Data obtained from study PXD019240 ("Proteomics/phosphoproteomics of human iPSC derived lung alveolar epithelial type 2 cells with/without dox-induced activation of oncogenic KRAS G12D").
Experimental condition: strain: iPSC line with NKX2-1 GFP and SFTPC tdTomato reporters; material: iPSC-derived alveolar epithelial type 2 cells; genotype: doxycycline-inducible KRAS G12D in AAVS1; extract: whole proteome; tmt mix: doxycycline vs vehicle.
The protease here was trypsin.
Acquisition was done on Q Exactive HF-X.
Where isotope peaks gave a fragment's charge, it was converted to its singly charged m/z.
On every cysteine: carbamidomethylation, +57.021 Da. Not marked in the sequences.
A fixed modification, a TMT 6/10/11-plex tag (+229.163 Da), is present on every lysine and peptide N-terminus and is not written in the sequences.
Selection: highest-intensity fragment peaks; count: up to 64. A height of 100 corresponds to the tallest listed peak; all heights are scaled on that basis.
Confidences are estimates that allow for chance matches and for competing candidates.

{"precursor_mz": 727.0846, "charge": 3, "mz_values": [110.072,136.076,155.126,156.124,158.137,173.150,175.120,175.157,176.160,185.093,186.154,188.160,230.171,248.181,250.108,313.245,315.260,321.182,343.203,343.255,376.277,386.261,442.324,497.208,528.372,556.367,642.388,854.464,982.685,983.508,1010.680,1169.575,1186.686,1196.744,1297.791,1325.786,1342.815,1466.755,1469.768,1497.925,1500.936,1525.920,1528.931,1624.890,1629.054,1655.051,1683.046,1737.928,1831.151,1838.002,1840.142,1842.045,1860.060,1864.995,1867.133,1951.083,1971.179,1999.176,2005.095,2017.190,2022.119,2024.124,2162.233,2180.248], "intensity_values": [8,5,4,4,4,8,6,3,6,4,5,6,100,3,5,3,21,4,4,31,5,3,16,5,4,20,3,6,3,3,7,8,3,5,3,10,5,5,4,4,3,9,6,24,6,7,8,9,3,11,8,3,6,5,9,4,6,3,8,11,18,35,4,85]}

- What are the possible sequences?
  IVNPKGEEKPSMY (very high, 99%)

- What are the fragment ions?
  136.076 immonium Y
230.171 whole tag
315.260 a1+
343.255 b1+
442.324 b2+
497.208 y4+
528.372 a3+
556.367 b3+
854.464 y5+
982.685 a5+
983.508 y6+
1010.680 b5+
1169.575 y8+
1196.744 b7+
1297.791 a8+
1325.786 b8+
1655.051 a9+
1683.046 b9+
1737.928 y11+
1867.133 b11+